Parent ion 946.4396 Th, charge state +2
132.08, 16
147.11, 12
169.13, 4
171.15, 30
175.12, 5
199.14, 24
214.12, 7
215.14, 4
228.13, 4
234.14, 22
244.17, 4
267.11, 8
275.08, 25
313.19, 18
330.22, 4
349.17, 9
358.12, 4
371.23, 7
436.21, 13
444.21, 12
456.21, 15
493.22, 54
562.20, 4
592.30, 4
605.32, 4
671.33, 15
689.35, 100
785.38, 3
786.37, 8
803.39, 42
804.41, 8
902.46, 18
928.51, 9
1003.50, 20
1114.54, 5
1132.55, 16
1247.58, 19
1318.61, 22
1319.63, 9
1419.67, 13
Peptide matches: unidentified
Precursor neutral mass: 1890.865 Da

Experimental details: Recorded for this sample: organism: human gut metagenome; material: feces. Proteins were cut into peptides with trypsin. Measured on Q Exactive HF.